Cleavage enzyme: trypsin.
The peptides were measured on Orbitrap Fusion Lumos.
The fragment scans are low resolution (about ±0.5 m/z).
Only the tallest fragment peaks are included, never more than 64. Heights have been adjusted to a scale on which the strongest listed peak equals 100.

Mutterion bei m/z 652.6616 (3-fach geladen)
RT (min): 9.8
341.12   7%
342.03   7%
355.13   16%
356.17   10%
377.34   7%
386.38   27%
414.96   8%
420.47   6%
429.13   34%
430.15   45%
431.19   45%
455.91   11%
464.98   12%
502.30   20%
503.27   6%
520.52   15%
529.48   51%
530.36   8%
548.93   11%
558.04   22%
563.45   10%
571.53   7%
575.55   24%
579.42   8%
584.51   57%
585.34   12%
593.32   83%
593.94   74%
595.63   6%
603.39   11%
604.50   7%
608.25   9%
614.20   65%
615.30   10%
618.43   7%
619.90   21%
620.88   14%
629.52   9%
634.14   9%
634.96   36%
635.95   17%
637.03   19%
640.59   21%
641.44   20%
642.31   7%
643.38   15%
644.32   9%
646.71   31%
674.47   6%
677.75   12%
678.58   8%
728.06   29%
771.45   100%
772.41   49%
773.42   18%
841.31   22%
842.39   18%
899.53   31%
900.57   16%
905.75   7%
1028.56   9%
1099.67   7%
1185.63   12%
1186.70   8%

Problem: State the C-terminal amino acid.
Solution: Lysine, i.e. K.

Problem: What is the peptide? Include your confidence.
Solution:
#1 RKESTPGTAEGAPATPEEK	near certain, 99%

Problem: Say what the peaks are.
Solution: y4 = 502.30, y5 = 603.39, y6 = 674.47, y7 = 771.45, y9 = 899.53, y10 = 1028.56, y11 = 1099.67, y13^2 = 629.52, b8^2 = 429.13, b9^2 = 464.98, b10^2 = 529.48, b11^2 = 558.04, b12 = 1185.63, b12^2 = 593.32, b15^2 = 728.06, b17^2 = 841.31, b18^2 = 905.75, b9-H2O^2 = 455.91, b10-H2O^2 = 520.52, b11-H2O^2 = 548.93, a3 or y7^2 = 386.38, b12-H2O^2 or b5-H2O = 584.51, b14^2 or y14^2 = 677.75, p-H2O^3 = 646.71, y4+i = 503.27, y7+i = 772.41, b12+i = 1186.70

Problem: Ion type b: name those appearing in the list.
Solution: b8, b9, b10, b11, b12, b15, b17 and b18.

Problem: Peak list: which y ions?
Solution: y4, y5, y6, y7, y9, y10, y11 and y13.